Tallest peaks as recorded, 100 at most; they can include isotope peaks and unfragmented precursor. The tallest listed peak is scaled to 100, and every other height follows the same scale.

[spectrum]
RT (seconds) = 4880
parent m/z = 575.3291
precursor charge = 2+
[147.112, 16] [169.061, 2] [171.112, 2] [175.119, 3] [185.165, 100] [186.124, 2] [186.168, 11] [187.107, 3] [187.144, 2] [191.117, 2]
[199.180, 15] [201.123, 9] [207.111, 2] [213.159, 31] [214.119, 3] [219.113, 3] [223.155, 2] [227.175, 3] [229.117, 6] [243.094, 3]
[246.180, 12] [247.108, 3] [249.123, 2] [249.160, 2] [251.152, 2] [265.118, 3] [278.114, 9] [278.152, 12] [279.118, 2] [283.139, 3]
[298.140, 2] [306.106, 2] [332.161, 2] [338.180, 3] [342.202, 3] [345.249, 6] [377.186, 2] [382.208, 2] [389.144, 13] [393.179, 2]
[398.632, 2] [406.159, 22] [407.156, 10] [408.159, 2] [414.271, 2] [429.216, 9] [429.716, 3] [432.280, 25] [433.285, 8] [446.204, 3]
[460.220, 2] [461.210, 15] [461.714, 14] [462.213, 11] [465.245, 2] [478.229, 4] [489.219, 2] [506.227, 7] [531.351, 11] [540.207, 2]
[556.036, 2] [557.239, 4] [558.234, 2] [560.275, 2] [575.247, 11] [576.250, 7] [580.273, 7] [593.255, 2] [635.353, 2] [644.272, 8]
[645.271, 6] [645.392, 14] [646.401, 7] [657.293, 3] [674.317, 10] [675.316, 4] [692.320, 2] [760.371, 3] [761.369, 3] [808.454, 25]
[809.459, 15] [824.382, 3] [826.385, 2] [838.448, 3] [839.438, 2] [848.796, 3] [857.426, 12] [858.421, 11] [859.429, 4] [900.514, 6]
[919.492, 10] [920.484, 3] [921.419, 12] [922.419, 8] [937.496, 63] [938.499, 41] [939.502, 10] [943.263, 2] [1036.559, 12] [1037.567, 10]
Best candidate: LVEYNVSVVK
How sure: 0.99
Modified residues: none | Calculated mass: 1148.6441 Da | Explained intensity: 61% | Cleavages seen: 9 of 9 | Protein: Polyketide cyclase (B9G79_09465, A0A1Z3N8L1) | Protein positions: 48-57 | Organism: Bdellovibrio bacteriovorus | Observed mass: 1148.644 Da
Peak annotations:
- 147.112: y1
- 185.165: a2
- 186.124: int. NV-CO
- 186.168: a2 13C
- 187.107: int. VS
- 201.123: int. VE-CO
- 213.159: b2
- 214.119: int. NV
- 229.117: int. VE
- 246.180: y2
- 278.114: int. YN
- 279.118: int. YN 13C
- 342.202: b3
- 345.249: y3
- 389.144: int. EYN-H2O
- 407.156: int. EYN
- 408.159: int. EYN 13C
- 414.271: y4-H2O
- 432.280: y4
- 433.285: y4 13C
- 506.227: int. VEYN
- 531.351: y5
- 645.392: y6
- 646.401: y6 13C
- 808.454: y7
- 809.459: y7 13C
- 919.492: y8-H2O
- 937.496: y8
- 938.499: y8 13C
- 939.502: y8 13C2
- 1036.559: y9
- 1037.567: y9 13C

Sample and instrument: Experimental condition: organism: Bdellovibrio bacteriovorus; material: cells; extract: whole cell extract; method: Q Exactive, HCD, 120 min gradient. The peptides come from proteins digested with trypsin. Fragmentation mode: HCD.